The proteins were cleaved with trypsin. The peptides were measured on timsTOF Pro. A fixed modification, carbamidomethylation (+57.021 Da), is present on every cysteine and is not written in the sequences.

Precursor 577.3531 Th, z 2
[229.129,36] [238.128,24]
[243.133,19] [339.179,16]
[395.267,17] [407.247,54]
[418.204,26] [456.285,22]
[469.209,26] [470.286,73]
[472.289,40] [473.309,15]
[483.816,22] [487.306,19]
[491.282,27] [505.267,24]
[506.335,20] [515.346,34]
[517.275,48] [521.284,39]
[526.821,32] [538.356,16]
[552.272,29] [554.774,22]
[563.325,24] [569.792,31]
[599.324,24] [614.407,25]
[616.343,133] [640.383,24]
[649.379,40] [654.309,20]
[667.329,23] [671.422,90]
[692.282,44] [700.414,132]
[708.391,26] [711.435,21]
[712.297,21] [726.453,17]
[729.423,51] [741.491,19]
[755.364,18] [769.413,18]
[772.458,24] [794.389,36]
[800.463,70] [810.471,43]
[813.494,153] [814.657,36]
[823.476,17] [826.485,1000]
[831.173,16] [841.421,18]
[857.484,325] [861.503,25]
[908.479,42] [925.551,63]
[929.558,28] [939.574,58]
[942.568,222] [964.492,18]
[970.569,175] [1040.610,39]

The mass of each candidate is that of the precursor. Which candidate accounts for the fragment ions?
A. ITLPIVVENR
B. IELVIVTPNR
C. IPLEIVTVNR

A (ITLPIVVENR).

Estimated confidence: firm
Assignments: y3 = 418.204 | y8++ = 470.286 | y4 = 517.275 | b5 = 538.356 | y5-NH3 = 599.324 | y5 = 616.343 | y6 = 729.423 | y7 = 826.485 | y8 = 939.574 | y9 = 1040.610